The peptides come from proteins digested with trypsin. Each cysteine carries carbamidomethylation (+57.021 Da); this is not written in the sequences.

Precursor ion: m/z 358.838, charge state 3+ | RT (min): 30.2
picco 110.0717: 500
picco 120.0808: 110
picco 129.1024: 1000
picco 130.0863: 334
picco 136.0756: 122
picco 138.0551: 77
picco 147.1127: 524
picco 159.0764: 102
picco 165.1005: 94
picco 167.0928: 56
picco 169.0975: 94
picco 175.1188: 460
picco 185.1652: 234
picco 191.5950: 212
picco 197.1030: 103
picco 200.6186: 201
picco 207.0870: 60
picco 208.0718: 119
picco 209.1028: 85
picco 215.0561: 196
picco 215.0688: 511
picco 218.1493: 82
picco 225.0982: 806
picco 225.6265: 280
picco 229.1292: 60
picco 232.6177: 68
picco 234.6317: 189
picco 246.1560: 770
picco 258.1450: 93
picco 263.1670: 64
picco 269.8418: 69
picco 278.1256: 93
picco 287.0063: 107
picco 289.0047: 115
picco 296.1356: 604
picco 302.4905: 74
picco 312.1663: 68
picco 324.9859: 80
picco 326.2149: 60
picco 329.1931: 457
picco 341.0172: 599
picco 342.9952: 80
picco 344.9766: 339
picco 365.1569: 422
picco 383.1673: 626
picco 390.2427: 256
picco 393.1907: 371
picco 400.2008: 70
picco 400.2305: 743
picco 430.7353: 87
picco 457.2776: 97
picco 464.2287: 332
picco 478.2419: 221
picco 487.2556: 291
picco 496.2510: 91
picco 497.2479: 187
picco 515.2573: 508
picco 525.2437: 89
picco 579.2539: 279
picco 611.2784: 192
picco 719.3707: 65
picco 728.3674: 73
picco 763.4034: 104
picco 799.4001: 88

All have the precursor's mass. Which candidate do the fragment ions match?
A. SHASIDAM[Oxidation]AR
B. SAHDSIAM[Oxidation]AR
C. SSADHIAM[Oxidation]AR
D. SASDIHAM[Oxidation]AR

A fits best. Totals of matched b and y ions: 11 for A, 9 for B, 7 for C and 8 for D.

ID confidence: 0.99
Peak identities: y1 = 175.1188; y2 = 246.1560; y3 = 393.1907; y4 = 464.2287; y4++ = 232.6177; y5 = 579.2539; b2 = 225.0982; b3 = 296.1356; b4 = 383.1673; b5 = 496.2510; b6 = 611.2784; y2-NH3 = 229.1292; y3-CH4SO = 329.1931; y4-CH4SO = 400.2305; y4-CH4SO++ = 200.6186; y5-CH4SO = 515.2573; b2-H2O = 207.0870; b3-H2O = 278.1256; b4-H2O = 365.1569; b5-H2O = 478.2419; immonium H = 110.0717